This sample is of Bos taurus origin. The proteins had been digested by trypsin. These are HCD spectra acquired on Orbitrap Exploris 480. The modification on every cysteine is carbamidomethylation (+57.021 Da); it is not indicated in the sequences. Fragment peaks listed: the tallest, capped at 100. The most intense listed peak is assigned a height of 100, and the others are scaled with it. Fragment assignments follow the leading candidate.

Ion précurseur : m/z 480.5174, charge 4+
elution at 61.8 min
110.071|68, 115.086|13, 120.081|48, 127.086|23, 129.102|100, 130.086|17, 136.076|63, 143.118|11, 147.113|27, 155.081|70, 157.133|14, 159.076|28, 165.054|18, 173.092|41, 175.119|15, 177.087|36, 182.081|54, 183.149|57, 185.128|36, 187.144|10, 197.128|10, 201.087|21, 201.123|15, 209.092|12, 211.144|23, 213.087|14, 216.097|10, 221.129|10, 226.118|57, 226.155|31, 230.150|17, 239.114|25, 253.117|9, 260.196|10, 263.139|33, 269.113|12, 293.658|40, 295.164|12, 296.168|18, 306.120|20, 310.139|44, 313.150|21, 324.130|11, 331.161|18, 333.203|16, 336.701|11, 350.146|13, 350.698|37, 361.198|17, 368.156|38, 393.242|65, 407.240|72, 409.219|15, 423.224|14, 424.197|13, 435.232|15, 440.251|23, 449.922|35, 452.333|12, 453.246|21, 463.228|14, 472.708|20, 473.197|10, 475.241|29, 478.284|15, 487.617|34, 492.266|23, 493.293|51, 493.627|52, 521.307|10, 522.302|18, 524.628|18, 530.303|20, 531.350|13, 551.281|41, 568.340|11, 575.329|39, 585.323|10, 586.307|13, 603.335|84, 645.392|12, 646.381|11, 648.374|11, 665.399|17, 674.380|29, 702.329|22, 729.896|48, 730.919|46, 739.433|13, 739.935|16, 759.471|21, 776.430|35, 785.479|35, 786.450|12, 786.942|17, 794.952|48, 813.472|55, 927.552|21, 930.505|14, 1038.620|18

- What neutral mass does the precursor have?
  Mass (neutral) 1918.040 Da, computed as (m/z − 1.00728) × 4.

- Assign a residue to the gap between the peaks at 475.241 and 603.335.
  Peak-to-peak difference 128.094; matches lysine (K), residue mass 128.095.

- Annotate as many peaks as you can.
  y2 = 177.087, y4 = 331.161, b3 = 361.198, b4 = 475.241, b5 = 603.335, b6²⁺ = 350.698, b7 = 813.472, b7²⁺ = 407.240, b9 = 1038.620, b10²⁺ = 568.340, b12²⁺ = 674.380, b12³⁺ = 449.922, b13²⁺ = 730.919, b13³⁺ = 487.617, b14²⁺ = 794.952, b14³⁺ = 530.303, y2-H2O = 159.076, y3-H2O = 216.097, y4-H2O = 313.150, b5-H2O = 585.323, b5-NH3 = 586.307, b5-NH3²⁺ = 293.658, a3 = 333.203, a7 = 785.479, int. PGA = 226.118, int. PPD = 310.139, int. PPDL = 423.224, int. PPDLQ = 551.281, int. PKPPDL = 648.374, immonium F = 120.081

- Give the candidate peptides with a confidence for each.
  #1 RGFNKPIPKPPDLQPGAS, 99%